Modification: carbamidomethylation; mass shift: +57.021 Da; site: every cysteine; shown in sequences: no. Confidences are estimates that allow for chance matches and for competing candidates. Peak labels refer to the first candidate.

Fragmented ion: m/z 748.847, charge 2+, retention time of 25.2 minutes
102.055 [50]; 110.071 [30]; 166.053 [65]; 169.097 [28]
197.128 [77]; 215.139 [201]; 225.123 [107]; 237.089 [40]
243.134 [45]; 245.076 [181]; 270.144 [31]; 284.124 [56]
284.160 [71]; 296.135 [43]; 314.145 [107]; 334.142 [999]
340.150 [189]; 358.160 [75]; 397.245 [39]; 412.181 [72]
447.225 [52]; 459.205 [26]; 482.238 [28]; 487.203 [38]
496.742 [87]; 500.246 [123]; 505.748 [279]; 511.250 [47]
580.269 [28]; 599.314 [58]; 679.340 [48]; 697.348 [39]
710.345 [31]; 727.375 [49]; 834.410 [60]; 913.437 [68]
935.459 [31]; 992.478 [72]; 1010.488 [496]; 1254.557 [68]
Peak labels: 314.145 -> y3 | 500.246 -> y5 | 599.314 -> y6 | 727.375 -> y7 | 913.437 -> y9 | 1010.488 -> y10 | 505.748 -> y10^2 | 1254.557 -> y12 | 243.134 -> b2 | 358.160 -> b3 | 487.203 -> b4 | 296.135 -> y3-H2O | 482.238 -> y5-H2O | 710.345 -> y7-NH3 | 992.478 -> y10-H2O | 496.742 -> y10-H2O^2 | 225.123 -> b2-H2O | 340.150 -> b3-H2O | 102.055 -> a1 | 215.139 -> a2 | 459.205 -> a4 | 245.076 -> DE internal | 284.124 -> EPG internal | 412.181 -> PGEQ internal | 511.250 -> PGEQV internal | 110.071 -> imm H
Candidate: ELDEPGEQVSVHTG (0.99)
Cleavages seen: 8 of 13; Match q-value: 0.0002; Peptide ends: one end was not made by the enzyme

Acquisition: Fragment spectra were generated by HCD and measured on Orbitrap Fusion ETD. Origin: chemical peptide synthesis.